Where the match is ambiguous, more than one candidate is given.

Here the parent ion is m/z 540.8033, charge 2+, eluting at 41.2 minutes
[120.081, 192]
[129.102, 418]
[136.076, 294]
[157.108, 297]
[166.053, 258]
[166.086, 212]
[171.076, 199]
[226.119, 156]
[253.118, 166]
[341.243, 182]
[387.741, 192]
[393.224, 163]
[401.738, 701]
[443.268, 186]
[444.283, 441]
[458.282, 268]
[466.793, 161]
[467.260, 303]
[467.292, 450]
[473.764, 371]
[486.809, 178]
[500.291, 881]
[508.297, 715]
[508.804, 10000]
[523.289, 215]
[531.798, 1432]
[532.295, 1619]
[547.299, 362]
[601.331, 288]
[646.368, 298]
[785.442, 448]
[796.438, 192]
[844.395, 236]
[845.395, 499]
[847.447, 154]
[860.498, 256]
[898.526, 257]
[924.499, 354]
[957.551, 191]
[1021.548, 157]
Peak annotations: 166.05 [y1 +M[Oxidation]], 796.44 [y6], 924.50 [y7 +Q], 547.30 [b4], 646.37 [b5 +V], 401.74 [b6^2+ +R], 458.28 [b7^2+ +L], 860.50 [y7-64], 785.44 [b6-17], 393.22 [b6-17^2+], 898.53 [b7-17], 508.80 [p-64^2+], 531.80 [p-18^2+], 532.30 [p-17^2+], 136.08 [imm. Y]
Plausible peptides:
1. RQYVVRLM[Oxidation] [very high]
PTMs: oxidation on M8; Formula: C47H81N15O12S; Calculated mass: 1079.5910 Da; Explained intensity: 69%; Backbone bonds with an ion: 6 of 7; Residues whose order the peaks leave open: Y3-V4

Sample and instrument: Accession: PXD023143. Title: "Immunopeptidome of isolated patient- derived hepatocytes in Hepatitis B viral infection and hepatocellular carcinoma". The sample material stems from Homo sapiens. Sample conditions: extract: HLA-I bound peptides (immunoprecipitation). Proteolytic digestion was not part of the sample preparation. Fragmentation by HCD; spectra measured on Orbitrap Fusion Lumos.